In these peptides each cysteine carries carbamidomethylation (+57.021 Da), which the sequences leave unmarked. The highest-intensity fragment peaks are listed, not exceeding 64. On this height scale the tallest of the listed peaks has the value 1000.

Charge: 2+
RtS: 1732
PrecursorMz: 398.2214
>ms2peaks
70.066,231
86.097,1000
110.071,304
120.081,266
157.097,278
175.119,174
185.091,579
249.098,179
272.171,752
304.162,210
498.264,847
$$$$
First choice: SPLPEPR
Estimated confidence: confident
Mods: none
Elemental formula: C35H58N10O11
Theoretical neutral mass: 794.4287 Da
Error: -0.5 ppm
Backbone bonds with an ion: 4 of 6
Observed mass: 794.428 Da
Residues the ladder does not order: S1-P2, P4-E5
Annotated peaks:
70.066 → imm P
86.097 → imm L/I
157.097 → a2
175.119 → y1
185.091 → b2
272.171 → y2
498.264 → y4

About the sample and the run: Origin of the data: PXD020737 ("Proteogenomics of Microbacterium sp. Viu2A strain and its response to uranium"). The sample under study is from Microbacterium sp. Sample conditions: strain: Viu2A. The digestion used trypsin. Source instrument: Q Exactive HF.